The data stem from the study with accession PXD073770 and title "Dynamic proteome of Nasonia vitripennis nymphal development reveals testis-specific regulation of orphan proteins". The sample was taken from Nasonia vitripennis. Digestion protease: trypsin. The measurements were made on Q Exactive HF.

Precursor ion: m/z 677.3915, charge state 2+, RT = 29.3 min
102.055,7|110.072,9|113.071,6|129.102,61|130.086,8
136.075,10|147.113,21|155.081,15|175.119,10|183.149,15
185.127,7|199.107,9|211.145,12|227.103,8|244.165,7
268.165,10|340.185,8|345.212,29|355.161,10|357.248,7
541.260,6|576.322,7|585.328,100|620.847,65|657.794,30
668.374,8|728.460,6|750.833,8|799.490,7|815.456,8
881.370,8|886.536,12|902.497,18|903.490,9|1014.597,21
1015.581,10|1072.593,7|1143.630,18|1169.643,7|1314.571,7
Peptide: LPEGASAALAKPTK, probability 99%
Mods: none
Formula: C60H104N16O19
Calculated monoisotopic mass: 1352.7664 Da
Error: +1.5 ppm
Share of listed intensity explained: 49%
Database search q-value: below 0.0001
Source protein: Uncharacterized protein (A0A7M7IMZ6)
Position in protein: 178-191
Protein's organism: Nasonia vitripennis
Precursor neutral mass: 1352.768 Da
Stretches of unproven order: G4-A5, A8-K11, P12-T13
Annotated peaks:
imm(E) 102.055
y1-H2O 129.102
y1-NH3 130.086
y1 147.113
a2 183.149
b2 211.145
b3 340.185
y3 345.212
int PEGA 355.161
y13++ 620.847
prec-H2O++ 668.374
y7 728.460
y8 799.490
y9 886.536
y11 1014.597
y12 1143.630
Probably mixed in: LAPGISADGSKPIK [z=2] - b2 185.127, y3 357.248, y8 815.456, y9 902.497, y10 1015.581, y11 1072.593, y12 1169.643